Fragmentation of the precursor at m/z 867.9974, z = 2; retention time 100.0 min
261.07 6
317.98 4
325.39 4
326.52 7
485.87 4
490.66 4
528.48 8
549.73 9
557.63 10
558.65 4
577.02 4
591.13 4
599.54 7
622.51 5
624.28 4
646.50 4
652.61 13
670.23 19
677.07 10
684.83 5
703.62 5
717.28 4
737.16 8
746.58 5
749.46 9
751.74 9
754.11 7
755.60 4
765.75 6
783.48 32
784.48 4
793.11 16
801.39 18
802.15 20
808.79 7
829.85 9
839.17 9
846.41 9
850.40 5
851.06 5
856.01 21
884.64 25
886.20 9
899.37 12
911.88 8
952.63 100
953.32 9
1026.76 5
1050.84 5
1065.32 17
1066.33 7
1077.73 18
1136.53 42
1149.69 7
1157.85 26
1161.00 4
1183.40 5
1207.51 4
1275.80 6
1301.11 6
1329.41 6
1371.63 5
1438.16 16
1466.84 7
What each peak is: y_9 (952.63), y_10 +L (1065.32), y_11 +A (1136.53), y_12 +A (1207.51), b_7 (670.23), b_8 +L (783.48), b_12 (1149.69), y_10+i (1066.33)
Candidate: LLDGEAALPAVVFLHGL 99%
Mods: none | Intensity explained: 33% | Bond coverage: 5 of 16 | Source protein: sn-1-specific diacylglycerol lipase ABHD11 (ABHD11, Q8NFV4) | Location: 50-66 | Species: Homo sapiens | Cleavage: one end was not made by the enzyme | Residues whose order the peaks leave open: L1-E5, P9-V12, F13-L17

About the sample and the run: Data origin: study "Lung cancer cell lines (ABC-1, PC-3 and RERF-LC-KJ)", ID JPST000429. Sample source (organism): Homo sapiens. Sample details: strain: ABC-1; material: cells; health: lung adenocarcinoma. Proteins were subjected to digestion with trypsin. The instrument was LTQ Orbitrap, and the fragmentation method was CID. Fragment masses are of low resolution, good to about 0.5 m/z.